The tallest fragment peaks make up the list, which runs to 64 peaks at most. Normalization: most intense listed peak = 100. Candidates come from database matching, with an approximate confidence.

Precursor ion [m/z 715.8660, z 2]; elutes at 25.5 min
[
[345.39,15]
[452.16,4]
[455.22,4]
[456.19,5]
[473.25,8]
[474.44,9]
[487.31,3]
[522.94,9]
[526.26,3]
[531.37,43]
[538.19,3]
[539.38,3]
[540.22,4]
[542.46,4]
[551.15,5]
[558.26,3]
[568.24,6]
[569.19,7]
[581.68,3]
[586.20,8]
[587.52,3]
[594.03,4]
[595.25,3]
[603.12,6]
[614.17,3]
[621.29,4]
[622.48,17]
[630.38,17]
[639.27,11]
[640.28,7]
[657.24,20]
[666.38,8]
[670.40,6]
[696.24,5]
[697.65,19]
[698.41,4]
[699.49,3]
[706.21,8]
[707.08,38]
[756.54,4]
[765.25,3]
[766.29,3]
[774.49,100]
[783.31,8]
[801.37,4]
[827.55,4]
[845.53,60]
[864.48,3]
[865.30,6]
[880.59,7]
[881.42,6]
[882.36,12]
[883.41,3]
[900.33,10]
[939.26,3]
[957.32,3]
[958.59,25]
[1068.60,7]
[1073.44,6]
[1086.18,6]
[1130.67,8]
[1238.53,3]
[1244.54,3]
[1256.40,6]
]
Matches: {"VSNGDLAGSVGEGLR": "confident"}
Mods: none; Molecular formula: C58H99N19O23; Calculated mass: 1429.7161 Da; Bonds covered: 9 of 14; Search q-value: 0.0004; Precursor neutral mass: 1429.717 Da; Residues whose order the peaks leave open: S2-N3, G4-D5, G8-S9, G13-R15
Identified fragments: 345.39: y3, 474.44: y4, 531.37: y5, 630.38: y6, 774.49: y8, 845.53: y9, 958.59: y10, 1130.67: y12, 666.38: y14²⁺, 473.25: b5, 657.24: b7, 801.37: b9, 756.54: y8-H2O, 827.55: y9-H2O, 455.22: b5-H2O, 568.24: b6-H2O, 639.27: b7-H2O, 882.36: b10-H2O, 1068.60: b12-H2O, 558.26: a6, 707.08: parent-H2O²⁺

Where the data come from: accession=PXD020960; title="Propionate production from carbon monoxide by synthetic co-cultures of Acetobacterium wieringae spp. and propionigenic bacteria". Species listed for the study: Acetobacterium wieringae and Anaerotignum neopropionicum DSM 3847. Sample conditions: strain: Acetobacterium wieringae strain JM + Anaerotignum neopropionicum DSM 3847; material: cell pellet; treatment: carbon monoxide with 20 mM acetate; medium: basal medium with 1 mM formate, 0.1 g/L yeast extract, 20 mM acetate, CO/N2/CO2 (50:30:20) headspace; time: day 15; extract: SDS lysate, in-gel trypsin digest; fraction: gel slice 2. The protease used was trypsin. Acquired on LTQ Orbitrap with CID. Fragment m/z values are accurate only to about 0.5.